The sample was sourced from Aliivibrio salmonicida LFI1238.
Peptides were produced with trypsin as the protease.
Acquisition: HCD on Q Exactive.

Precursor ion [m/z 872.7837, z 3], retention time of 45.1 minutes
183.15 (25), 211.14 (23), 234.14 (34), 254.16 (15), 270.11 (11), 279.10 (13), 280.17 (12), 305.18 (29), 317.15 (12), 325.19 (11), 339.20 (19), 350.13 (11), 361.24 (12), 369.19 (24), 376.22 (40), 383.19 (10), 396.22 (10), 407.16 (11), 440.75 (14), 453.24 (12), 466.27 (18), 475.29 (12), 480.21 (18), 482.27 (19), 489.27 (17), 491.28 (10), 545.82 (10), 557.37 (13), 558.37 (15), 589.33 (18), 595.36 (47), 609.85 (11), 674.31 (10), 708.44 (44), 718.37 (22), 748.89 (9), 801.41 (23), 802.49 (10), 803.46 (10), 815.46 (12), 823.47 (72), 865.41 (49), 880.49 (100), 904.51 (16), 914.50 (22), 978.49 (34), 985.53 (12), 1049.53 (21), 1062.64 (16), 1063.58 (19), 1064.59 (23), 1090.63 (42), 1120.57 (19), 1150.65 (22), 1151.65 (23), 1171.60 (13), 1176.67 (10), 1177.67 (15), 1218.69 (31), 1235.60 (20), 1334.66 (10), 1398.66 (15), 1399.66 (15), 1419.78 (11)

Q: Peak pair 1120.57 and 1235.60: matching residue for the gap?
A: The spacing of 115.03 matches aspartate (D), whose residue mass is 115.03.

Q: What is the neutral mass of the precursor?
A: Neutral mass: 2615.329 Da; formula: (m/z − 1.00728) × 3.

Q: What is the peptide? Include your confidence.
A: RPDLIIDGPLQYDAAIM(ox)ENVAASK, very strong

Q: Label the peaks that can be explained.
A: int. PL-CO (183.15); int. PL (211.14); y2 (234.14); b2 (254.16); int. DGP (270.11); int. YD (279.10); y3 (305.18); int. PLQ (339.20); int. YDA (350.13); b3 (369.19); y4 (376.22); int. IDGP (383.19); int. GPLQ (396.22); int. QYD (407.16); b8++ (440.75); y5 (475.29); b4 (482.27); b9++ (489.27); b10++ (545.82); y6 (589.33); b5 (595.36); b11++ (609.85); b6 (708.44); y7 (718.37); b13++ (748.89); y8-CH4SO (801.41); b7 (823.47); y8 (865.41); b8 (880.49); y9-CH4SO (914.50); y9 (978.49); y10-CH4SO (985.53); y10 (1049.53); b10 (1090.63); y11 (1120.57); y12-CH4SO (1171.60); b11 (1218.69); y12 (1235.60); y13-CH4SO (1334.66); y13 (1398.66); y13 13C (1399.66)

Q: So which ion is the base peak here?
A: Ion b8 is the peak at m/z 880.49: the first 8 residues (RPDLIIDG), charge 1+.

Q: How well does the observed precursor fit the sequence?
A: The m/z should be 872.7828 in theory, so the error is +1.1 ppm.

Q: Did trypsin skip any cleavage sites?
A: None.